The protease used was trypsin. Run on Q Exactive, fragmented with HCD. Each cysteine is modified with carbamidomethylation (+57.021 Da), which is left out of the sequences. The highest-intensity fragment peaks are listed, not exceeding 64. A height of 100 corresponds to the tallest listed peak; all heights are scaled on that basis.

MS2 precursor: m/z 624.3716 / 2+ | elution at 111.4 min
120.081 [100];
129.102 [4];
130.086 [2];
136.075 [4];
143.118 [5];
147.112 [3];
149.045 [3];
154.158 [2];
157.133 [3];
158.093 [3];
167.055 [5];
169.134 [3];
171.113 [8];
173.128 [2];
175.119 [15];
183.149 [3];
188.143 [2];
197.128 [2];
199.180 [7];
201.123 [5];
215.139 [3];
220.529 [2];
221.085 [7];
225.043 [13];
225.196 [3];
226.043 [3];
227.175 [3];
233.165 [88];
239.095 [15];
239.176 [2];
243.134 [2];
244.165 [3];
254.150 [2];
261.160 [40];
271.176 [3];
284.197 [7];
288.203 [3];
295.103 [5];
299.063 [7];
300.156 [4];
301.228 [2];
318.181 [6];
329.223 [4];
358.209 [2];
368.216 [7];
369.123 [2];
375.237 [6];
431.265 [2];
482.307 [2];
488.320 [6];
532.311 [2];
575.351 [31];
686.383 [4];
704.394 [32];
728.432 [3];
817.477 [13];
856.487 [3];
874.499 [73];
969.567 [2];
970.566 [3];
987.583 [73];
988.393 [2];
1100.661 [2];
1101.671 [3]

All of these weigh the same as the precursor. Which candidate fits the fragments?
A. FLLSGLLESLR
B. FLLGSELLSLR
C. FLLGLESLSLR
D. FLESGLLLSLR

FLLGLESLSLR, option C.

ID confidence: confident
Fragment annotation:
175.119	y1
288.203	y2
375.237	y3
488.320	y4
575.351	y5
704.394	y6
817.477	y7
874.499	y8
987.583	y9
1100.661	y10
261.160	b2
431.265	b4
158.093	y1-NH3
271.176	y2-NH3
358.209	y3-NH3
686.383	y6-H2O
856.487	y8-H2O
969.567	y9-H2O
970.566	y9-NH3
233.165	a2
143.118	internal-LG-CO
171.113	internal-LG
173.128	internal-SL-CO
199.180	internal-LL-CO
201.123	internal-SL
215.139	internal-LE-CO
227.175	internal-LL
243.134	internal-LE
284.197	internal-LLG
300.156	internal-GLE
120.081	Imm-F
1101.671	y10 13C